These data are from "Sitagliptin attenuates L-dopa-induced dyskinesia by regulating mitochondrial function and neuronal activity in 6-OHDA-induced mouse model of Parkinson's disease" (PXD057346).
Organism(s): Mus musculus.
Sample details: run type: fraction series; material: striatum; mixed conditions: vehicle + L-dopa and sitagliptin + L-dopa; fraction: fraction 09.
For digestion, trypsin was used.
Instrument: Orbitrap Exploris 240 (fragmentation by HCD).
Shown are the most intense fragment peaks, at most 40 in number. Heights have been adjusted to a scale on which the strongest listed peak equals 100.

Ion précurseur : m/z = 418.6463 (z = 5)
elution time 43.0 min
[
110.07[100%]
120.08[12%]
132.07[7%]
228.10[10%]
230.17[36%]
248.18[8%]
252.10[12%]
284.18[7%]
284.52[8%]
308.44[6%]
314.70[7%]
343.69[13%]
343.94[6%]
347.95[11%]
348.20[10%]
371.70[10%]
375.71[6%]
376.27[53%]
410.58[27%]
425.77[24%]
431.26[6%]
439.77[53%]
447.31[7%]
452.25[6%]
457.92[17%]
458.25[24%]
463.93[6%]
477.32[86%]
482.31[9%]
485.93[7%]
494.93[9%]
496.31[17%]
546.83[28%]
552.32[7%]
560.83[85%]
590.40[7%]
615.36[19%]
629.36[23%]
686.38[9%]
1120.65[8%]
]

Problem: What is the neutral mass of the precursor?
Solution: The expression (m/z − 1.00728) × 5 evaluates to 2088.195 Da.

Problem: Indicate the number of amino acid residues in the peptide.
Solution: Peptide length = 13 residues.

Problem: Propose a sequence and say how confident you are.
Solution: [TMT6plex]-LRELHLEHNQLTK[TMT6plex]
Estimated probability: 99%

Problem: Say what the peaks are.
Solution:
110.07 → imm H
477.32 → y_2
560.83 → b_7++
439.77 → b_5++
376.27 → y_1
230.17 → tag ion
458.25 → b_9+++ isotope
629.36 → b_8++
496.31 → b_6++
457.92 → b_9+++
252.10 → internal HN
686.38 → b_9++
1120.65 → b_7
314.70 → b_3++
552.32 → b_7-NH3++
590.40 → y_3
431.26 → b_5-NH3++

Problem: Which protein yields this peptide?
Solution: Leucine-rich repeat transmembrane neuronal protein 2 (Lrrtm2, Q8BGA3), residues 207 to 219.

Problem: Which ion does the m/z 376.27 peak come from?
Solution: m/z 376.27 is identified as y_1, representing the last residue (K), charge 1+.